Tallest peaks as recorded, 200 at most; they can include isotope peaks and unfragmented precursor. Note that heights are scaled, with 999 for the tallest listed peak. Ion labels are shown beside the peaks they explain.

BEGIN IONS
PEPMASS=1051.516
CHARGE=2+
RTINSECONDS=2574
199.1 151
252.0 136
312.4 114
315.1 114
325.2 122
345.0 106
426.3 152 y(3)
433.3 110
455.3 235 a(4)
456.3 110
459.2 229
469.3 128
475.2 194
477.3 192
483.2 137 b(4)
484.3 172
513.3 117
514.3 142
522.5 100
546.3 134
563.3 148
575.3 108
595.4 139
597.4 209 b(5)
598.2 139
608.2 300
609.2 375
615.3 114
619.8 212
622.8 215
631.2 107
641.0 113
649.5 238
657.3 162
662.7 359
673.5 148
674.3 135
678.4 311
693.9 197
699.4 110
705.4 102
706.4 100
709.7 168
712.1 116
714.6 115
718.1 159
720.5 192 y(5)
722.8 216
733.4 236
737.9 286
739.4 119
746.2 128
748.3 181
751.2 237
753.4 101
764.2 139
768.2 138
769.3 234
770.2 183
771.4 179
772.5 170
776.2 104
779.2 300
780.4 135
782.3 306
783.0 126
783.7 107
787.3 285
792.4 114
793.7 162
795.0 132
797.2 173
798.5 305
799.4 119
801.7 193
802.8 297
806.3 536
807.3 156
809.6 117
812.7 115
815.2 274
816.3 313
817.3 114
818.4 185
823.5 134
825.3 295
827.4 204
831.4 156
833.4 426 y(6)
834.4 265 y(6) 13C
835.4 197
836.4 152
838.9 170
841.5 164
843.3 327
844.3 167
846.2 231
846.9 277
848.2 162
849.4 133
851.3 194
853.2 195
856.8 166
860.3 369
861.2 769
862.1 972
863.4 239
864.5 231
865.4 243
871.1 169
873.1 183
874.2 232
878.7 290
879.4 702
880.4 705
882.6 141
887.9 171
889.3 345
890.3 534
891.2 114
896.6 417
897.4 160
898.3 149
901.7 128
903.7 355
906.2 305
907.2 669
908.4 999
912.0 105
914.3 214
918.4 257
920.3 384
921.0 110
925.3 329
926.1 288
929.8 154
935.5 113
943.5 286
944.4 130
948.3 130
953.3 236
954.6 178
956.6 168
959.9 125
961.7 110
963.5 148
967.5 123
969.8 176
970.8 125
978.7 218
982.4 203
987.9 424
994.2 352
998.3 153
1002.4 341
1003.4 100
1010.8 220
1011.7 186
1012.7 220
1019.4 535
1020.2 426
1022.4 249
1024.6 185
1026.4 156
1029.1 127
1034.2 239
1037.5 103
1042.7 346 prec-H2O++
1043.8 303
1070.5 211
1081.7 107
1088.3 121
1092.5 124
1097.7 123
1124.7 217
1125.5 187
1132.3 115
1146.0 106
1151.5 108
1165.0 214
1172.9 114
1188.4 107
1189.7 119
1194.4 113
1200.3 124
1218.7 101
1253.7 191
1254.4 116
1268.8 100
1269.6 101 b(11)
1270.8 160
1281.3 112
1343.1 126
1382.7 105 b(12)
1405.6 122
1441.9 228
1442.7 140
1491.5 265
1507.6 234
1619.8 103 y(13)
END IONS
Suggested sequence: FVVHNTSELELLM(ox)M(ox)HNR [probable, 90%]
PTMs: oxidation on M13 and oxidation on M14
Calculated mass: 2101.0085 Da
Share of listed intensity explained: 5%
Backbone bonds with an ion: 5 of 16
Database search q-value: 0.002
Taxon: Arabidopsis thaliana
Order not shown by the fragments: F1-H4, T6-L11, H15-R17

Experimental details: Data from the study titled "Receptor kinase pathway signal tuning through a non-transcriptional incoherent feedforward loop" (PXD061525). The sample under study is from Arabidopsis thaliana. Conditions of this sample: treatment: CLE45 peptide; material: roots; dose: 20 nM; time: 3 h treatment; extract: anti-GFP immunoprecipitate, gel lane 15-250 kDa. The enzyme used for digestion was trypsin. Spectrometer: Orbitrap Fusion. The fragment scans are low resolution (about ±0.5 m/z).